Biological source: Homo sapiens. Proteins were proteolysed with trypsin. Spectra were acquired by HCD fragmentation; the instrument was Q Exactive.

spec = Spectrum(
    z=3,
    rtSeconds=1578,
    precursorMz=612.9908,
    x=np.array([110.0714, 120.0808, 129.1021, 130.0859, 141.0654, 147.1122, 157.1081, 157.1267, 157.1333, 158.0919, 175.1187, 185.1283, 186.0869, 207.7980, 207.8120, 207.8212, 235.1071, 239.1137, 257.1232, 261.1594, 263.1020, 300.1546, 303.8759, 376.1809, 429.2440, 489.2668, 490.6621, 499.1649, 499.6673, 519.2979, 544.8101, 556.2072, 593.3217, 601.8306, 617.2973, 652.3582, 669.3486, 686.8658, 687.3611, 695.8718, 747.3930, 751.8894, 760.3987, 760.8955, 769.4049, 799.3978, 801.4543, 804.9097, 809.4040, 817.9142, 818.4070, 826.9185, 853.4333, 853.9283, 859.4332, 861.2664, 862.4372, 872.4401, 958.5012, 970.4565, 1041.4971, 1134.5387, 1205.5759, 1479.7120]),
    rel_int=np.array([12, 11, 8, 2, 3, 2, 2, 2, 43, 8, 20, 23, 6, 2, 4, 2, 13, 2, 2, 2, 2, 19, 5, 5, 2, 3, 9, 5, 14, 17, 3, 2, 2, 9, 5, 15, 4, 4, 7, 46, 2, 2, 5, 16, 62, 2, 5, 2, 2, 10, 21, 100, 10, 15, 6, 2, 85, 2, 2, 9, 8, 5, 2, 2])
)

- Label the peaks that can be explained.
  175.1187 y1 +R, 519.2979 y4 +STR, 544.8101 y9++, 601.8306 y10++ +N, 652.3582 y11++ +T, 695.8718 y12++ +S, 769.4049 y13++ +F, 826.9185 y14++ +D, 185.1283 b2 +IA, 300.1546 b3 +D, 157.1081 y1-H2O, 158.0919 y1-NH3, 859.4332 y7-NH3, 958.5012 y8-NH3, 686.8658 y12-H2O++, 687.3611 y12-NH3++, 760.3987 y13-H2O++, 760.8955 y13-NH3++, 817.9142 y14-H2O++, 818.4070 y14-NH3++, 853.4333 y15-H2O++, 853.9283 y15-NH3++, 617.2973 b6-H2O, 157.1333 a2, 235.1071 int(FS), 263.1020 int(DF), 120.0808 imm F

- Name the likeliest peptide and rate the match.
  IADFSTNLVNKDSTRR - high
Probable second peptide in the scan: NAAGNFYINDK (2+), giving 147.1122 y1, 186.0869 b2, 257.1232 b3, 376.1809 y3, 489.2668 y4, 799.3978 y6, 970.4565 y8, 1041.4971 y9